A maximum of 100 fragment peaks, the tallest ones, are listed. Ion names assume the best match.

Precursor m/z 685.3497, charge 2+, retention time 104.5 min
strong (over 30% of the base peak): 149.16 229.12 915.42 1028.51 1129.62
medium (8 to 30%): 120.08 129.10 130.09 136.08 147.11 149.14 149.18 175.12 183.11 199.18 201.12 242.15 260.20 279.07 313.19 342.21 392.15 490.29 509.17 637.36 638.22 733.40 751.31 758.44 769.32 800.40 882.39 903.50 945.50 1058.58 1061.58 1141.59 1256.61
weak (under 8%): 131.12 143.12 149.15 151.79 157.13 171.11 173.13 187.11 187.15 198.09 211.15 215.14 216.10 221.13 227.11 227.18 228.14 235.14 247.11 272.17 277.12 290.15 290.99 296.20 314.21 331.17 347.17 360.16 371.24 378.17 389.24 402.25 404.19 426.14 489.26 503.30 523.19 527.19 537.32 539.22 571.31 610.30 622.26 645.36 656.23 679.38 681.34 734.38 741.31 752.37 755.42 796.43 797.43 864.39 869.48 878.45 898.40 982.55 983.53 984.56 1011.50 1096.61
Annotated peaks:
| m/z | ion |
|---|---|
| 147.11 | y1 |
| 260.20 | y2 |
| 389.24 | y3 |
| 490.29 | y4 |
| 637.36 | y5 |
| 800.40 | y6 |
| 915.42 | y7 |
| 1028.51 | y8 |
| 1141.59 | y9 |
| 1256.61 | y10 |
| 229.12 | b2 |
| 342.21 | b3 |
| 129.10 | y1-H2O |
| 130.09 | y1-NH3 |
| 371.24 | y3-H2O |
| 898.40 | y7-NH3 |
| 201.12 | a2 |
| 314.21 | a3 |
| 199.18 | int. IL-CO |
| 227.18 | int. IL |
| 279.07 | int. DM(diox) |
| 392.15 | int. LDM(diox) |
| 426.14 | int. DM(diox)F |
| 527.19 | int. DM(diox)FT |
| 539.22 | int. LDM(diox)F |
| 120.08 | imm(F) |
Peptide matches:
1) LDILDM(diox)FTEIK: 90%
Elemental formula: C61H100N12O21S
Share of listed intensity explained: 49%
Bond coverage: 10 of 10
Residues whose order the peaks leave open: none

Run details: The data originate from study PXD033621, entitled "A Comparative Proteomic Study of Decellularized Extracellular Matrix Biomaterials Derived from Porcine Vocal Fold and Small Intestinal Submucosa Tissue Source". The sample was obtained from Sus scrofa. The sample: material: small intestinal submucosa; treatment: decellularized (commercial). The sample was digested using trypsin. Instrument: Orbitrap Fusion.